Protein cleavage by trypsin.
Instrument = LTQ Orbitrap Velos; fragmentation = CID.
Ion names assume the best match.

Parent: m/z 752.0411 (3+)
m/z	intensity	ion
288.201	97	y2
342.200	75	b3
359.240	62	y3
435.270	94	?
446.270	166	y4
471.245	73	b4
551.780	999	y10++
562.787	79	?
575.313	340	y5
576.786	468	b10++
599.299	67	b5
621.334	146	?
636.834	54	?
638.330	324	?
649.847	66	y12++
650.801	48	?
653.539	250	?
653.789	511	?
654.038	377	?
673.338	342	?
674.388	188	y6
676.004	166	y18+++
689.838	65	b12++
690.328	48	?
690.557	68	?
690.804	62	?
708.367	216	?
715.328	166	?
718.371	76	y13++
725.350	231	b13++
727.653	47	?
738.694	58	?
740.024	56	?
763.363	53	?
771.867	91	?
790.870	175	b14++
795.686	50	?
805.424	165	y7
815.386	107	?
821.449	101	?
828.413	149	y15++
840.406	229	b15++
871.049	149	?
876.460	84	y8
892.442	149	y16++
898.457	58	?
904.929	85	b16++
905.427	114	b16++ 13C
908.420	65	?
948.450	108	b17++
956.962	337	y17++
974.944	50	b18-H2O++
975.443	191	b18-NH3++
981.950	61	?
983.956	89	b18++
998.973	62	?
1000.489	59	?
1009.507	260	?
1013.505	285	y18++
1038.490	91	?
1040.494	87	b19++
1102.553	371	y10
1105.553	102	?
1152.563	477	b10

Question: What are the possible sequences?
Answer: DLLEQYGHPVPEAMVESALR
Match probability: 0.99
Could also be: none found